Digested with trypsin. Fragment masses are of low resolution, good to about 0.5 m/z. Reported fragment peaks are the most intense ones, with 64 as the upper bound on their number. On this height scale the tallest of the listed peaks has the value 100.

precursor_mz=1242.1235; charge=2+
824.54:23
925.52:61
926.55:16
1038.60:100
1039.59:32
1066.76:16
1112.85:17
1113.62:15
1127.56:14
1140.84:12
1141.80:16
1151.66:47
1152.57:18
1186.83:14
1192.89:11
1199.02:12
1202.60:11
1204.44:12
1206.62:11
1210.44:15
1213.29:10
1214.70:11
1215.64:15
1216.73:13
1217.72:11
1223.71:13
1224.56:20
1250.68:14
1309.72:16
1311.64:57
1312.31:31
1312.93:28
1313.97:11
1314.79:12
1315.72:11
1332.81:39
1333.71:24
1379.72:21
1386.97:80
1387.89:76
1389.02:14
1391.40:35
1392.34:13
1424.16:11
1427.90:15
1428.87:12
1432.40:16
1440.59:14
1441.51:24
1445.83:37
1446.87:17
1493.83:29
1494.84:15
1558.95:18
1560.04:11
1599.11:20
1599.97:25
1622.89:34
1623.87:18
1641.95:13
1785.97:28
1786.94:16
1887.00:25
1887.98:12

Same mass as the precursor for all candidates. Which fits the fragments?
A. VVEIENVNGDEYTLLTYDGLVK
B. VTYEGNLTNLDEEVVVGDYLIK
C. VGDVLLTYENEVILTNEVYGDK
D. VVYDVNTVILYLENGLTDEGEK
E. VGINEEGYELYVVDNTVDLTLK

Answer: C
In terms of matched b and y ions, the counts are 2 for A, 2 for B, 14 for C, 3 for D and 3 for E.

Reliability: 99%
Assigned peaks: y7 = 824.54; y8 = 925.52; y8 iso1 = 926.55; y9 = 1038.60; y9 iso1 = 1039.59; y10 = 1151.66; y10 iso1 = 1152.57; y21^2 = 1192.89; b11-H2O = 1215.64; b11-H2O iso1 = 1216.73; y11 = 1250.68; b12-H2O = 1314.79; b12 = 1332.81; b12 iso1 = 1333.71; y12 = 1379.72; b13-H2O = 1427.90; b13-H2O iso1 = 1428.87; b13 = 1445.83; b13 iso1 = 1446.87; y13 = 1493.83; y13 iso1 = 1494.84; b14 = 1558.95; b14 iso1 = 1560.04; y14 = 1622.89; y14 iso1 = 1623.87; b15-H2O = 1641.95; y15 = 1785.97; y15 iso1 = 1786.94; y16 = 1887.00; y16 iso1 = 1887.98